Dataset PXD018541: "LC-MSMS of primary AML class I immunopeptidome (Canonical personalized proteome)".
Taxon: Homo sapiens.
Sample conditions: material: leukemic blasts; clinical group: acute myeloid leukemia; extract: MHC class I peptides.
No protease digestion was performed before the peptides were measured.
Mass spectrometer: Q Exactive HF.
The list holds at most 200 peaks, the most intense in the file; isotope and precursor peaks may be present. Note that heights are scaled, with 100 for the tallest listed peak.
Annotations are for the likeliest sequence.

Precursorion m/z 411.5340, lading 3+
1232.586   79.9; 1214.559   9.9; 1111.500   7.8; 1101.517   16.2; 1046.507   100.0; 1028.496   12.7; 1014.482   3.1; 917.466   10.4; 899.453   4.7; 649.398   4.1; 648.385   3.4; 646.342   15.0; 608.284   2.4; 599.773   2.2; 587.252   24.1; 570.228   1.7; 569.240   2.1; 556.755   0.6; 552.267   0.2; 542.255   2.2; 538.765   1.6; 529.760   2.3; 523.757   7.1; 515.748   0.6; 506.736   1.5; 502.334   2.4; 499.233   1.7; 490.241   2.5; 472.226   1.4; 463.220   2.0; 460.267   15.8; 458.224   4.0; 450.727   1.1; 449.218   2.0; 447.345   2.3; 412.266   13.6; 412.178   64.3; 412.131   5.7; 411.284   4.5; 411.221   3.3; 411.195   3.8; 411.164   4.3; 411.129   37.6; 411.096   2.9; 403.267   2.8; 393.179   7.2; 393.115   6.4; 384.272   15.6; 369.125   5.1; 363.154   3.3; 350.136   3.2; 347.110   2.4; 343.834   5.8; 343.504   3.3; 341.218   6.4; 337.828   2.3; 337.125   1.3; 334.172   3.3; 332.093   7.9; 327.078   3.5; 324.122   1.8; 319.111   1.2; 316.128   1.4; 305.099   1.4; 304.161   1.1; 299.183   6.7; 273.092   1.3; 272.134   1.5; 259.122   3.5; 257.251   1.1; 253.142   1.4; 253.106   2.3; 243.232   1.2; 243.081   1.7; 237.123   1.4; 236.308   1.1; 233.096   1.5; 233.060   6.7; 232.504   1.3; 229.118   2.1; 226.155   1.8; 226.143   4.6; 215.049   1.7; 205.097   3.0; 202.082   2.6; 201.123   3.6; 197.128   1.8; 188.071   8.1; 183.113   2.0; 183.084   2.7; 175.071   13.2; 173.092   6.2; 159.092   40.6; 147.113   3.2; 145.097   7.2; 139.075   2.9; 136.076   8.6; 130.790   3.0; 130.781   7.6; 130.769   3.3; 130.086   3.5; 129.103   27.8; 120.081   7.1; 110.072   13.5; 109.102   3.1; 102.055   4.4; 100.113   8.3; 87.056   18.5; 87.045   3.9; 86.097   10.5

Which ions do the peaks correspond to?
| m/z | ion |
|---|---|
| 1232.59 | precursor |
| 159.09 | imm W |
| 587.25 | b5 |
| 87.06 | a1 |
| 1101.52 | y8-NH3 |
| 646.34 | y4 |
| 1028.50 | b8 |
| 917.47 | y6 |
| 899.45 | b7 |
| 102.06 | imm E |
| 1014.48 | y7-NH3 |
| 205.10 | y1 |
| 202.08 | b2 |
| 490.24 | y3 |
| 569.24 | b5-H2O |
| 570.23 | b5-NH3 |
| 316.13 | b3 |
| 472.23 | b4 |
| 450.73 | y6-NH3++ |

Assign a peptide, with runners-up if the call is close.
NSNRDRREW
How sure: 99%

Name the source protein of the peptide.
SR-related and CTD-associated factor 4 (SCAF4, O95104), residues 1025 to 1033.

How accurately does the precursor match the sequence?
Calc. m/z 411.5342, error -0.4 ppm.

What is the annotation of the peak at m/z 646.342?
At m/z 646.342: y4, corresponding to the last 4 residues (RREW), charge 1+.